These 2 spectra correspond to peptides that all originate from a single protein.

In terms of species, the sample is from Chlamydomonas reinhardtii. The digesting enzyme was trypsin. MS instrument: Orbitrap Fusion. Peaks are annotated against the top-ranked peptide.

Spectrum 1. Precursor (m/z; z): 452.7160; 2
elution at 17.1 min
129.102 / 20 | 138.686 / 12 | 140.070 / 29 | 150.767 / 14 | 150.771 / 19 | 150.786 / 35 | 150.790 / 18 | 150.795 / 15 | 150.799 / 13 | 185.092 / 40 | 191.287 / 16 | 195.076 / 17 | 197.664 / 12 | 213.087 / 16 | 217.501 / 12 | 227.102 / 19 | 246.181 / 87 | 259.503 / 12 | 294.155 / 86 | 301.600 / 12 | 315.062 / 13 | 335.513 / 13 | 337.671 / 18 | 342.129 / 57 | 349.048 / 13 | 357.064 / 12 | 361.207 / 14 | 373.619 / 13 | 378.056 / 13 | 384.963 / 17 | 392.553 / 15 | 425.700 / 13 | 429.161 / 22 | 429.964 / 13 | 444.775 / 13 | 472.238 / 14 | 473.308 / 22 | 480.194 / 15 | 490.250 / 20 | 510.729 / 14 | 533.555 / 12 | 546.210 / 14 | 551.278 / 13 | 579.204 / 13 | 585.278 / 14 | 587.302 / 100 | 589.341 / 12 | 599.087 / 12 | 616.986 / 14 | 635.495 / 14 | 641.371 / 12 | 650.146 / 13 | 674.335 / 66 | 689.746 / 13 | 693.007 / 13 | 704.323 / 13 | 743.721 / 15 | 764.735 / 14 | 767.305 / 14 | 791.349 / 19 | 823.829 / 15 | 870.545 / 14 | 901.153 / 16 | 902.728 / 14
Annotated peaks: 246.18 = y2 +VK, 361.21 = y3 +D, 490.25 = y4 +E, 587.30 = y5 +P, 294.16 = y5(2+), 674.34 = y6 +S, 337.67 = y6(2+), 129.10 = y1-18, 472.24 = y4-18, 213.09 = b2-18, 342.13 = internal-PED, 429.16 = internal-SPED
Possible identities:
1. ETSPEDVK	0.99

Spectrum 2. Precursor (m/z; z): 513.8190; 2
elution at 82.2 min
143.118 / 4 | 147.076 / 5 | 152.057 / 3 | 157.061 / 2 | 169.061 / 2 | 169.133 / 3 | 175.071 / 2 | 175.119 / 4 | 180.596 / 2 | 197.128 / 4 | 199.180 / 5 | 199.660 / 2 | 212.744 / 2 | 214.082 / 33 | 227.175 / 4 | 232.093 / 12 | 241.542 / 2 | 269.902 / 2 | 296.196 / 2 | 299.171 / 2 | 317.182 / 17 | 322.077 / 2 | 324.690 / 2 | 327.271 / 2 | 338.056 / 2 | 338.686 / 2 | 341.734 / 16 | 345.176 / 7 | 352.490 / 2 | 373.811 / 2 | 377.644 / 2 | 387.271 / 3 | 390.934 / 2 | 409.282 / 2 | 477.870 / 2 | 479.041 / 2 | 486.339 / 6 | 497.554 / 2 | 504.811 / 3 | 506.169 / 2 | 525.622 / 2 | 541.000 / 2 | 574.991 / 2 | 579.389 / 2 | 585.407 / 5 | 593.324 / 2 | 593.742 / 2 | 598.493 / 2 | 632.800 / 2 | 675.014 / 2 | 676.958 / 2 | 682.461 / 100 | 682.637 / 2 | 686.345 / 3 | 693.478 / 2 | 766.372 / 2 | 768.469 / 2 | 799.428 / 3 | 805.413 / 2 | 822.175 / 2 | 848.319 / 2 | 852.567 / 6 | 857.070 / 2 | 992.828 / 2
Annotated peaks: 175.12 = y1 +R, 387.27 = y3 +LV, 486.34 = y4 +V, 585.41 = y5 +V, 682.46 = y6 +P, 341.73 = y6(2+), 852.57 = y8 +GL, 175.07 = b2 +SS, 232.09 = b3 +G, 345.18 = b4 +L, 157.06 = b2-18, 214.08 = b3-18, 147.08 = a2, 317.18 = a4, 504.81 = precursor-18(2+), 169.13 = internal-PV-28, 197.13 = internal-PV, 296.20 = internal-PVV, 409.28 = internal-LPVV
Possible identities:
1. SSGLPVVLVR	0.99

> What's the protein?
pyruvate, phosphate dikinase (CHLRE_17g734548v5, A0A2K3CR97).

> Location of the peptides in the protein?
SSGLPVVLVR (501-510), ETSPEDVK (512-519).

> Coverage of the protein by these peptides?
Sequence coverage is 2% (18 of 967 residues).